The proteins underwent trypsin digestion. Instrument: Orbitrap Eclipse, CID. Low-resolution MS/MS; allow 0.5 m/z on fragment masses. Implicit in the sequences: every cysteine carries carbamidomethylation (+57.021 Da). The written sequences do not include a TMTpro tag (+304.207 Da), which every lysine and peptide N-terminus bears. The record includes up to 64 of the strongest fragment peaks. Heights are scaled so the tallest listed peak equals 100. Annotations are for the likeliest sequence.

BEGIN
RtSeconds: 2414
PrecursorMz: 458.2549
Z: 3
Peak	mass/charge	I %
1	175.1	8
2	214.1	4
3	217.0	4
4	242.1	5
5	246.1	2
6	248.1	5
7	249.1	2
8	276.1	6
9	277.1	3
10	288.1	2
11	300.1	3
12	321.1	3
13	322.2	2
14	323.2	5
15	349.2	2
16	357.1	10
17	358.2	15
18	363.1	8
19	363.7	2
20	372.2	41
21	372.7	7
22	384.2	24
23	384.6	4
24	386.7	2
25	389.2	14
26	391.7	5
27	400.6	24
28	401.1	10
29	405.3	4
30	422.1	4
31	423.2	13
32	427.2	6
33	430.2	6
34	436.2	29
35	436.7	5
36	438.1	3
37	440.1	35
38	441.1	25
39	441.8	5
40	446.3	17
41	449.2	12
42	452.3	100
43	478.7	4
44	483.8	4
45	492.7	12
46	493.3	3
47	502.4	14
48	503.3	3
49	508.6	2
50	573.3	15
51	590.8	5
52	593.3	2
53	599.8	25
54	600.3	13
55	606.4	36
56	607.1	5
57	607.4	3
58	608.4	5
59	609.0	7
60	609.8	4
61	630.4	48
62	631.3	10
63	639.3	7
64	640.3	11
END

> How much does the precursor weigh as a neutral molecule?
By the relation M = (m/z − 1.00728) × 3, M is 1371.743 Da.

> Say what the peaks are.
{"175.1": "y1", "389.2": "y3", "502.4": "y4", "573.3": "y5", "630.4": "y6", "384.2": "y7^2+", "606.4": "b3", "400.6": "b5^2+", "436.2": "b6^2+", "492.7": "b7^2+", "599.8": "b9^2+", "372.2": "b4^2+ or y3-17", "452.3": "p-18^3+", "503.3": "y4 M+1", "631.3": "y6 M+1"}

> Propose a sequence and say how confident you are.
VSDHGAIVDR (99%)

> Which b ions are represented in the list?
b3, b5, b6, b7 and b9.